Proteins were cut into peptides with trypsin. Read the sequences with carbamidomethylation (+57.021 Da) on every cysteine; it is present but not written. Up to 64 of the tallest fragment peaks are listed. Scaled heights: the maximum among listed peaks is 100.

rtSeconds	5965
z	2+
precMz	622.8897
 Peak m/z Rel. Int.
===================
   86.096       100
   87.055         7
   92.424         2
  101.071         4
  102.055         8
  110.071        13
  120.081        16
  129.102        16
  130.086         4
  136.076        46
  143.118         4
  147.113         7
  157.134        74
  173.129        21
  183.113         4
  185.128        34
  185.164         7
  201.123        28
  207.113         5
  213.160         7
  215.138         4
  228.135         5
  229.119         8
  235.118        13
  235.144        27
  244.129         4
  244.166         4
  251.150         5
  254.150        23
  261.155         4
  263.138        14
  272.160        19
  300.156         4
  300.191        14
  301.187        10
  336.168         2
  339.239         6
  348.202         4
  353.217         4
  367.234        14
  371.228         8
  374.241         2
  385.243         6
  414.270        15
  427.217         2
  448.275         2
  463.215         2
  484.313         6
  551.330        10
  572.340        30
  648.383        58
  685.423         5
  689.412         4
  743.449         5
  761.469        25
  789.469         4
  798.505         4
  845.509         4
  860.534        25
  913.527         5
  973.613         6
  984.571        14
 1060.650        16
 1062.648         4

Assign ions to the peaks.
L/I immonium 86.096
H immonium 110.071
y(1)-H2O 129.102
y(1)-NH3 130.086
y(1) 147.113
a(2) 157.134
IS-CO internal 173.129
IS-H2O internal 183.113
b(2) 185.128
LV-CO internal 185.164
IS internal 201.123
LV internal 213.160
PH internal 235.118
y(2) 244.166
HL internal 251.150
b(3)-H2O 254.150
b(3) 272.160
SLV internal 300.191
y(3) 301.187
LPH internal 348.202
b(4)-H2O 367.234
b(4) 385.243
y(4) 414.270
b(5) 484.313
y(5) 551.330
y(6) 648.383
y(7) 761.469
y(8) 860.534
y(9) 973.613
y(10) 1060.650

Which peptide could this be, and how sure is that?
AISLVLPHLGPK
Conf.: very strong, 99%